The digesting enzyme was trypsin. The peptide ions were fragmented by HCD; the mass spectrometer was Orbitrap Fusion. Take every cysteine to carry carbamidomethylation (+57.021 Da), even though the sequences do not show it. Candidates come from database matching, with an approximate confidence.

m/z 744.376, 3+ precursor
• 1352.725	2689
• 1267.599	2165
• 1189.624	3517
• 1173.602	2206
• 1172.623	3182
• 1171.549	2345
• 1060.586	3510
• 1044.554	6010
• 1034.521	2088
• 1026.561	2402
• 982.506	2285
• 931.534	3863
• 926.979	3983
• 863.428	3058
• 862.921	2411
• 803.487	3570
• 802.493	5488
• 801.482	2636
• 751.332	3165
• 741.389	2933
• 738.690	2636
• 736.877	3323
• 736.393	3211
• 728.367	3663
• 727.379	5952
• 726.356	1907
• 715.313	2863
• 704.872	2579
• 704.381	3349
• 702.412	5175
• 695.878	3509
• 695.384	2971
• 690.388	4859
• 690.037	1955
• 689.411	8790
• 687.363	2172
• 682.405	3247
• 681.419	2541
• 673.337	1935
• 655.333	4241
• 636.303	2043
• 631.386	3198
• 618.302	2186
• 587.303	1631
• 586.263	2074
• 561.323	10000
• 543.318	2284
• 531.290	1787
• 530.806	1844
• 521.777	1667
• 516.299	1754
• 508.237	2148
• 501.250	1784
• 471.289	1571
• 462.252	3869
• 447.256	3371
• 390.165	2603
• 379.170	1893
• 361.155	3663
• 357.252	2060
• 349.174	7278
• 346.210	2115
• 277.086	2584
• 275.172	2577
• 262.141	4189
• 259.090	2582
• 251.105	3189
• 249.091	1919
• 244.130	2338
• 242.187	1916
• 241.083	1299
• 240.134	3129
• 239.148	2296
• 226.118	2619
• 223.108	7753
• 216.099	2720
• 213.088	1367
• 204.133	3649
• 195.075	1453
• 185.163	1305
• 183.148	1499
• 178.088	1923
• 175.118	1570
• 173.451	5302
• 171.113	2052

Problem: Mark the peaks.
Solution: 223.11 is a2+; 244.13 is y2-H2O+; 251.11 is b2+; 262.14 is y2+; 349.17 is y3+; 361.16 is b3-H2O+; 462.25 is y4+; 530.81 is y9++; 543.32 is y5-H2O+; 561.32 is y5+; 586.26 is b9++; 636.30 is b5+; 689.41 is y6+; 715.31 is b11++; 738.69 is prec-NH3+++; 751.33 is b6+; 802.49 is y7+; 862.92 is y14++; 863.43 is y14++ M+1; 926.98 is y15++; 931.53 is y8+; 982.51 is y16-NH3++; 1034.52 is y17++; 1060.59 is y9+; 1171.55 is b9+; 1172.62 is y10-NH3+; 1189.62 is y10+

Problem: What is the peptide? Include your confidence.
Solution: YSQKEDKYEEEIKVLSDK
Assignment confidence: firm, 99%
Lower-ranked matches: none close

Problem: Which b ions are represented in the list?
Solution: b2, b5, b6, b9 and b11.

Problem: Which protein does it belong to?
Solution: Tropomyosin alpha-1 chain (Tpm1, P58771), residues 214 to 231.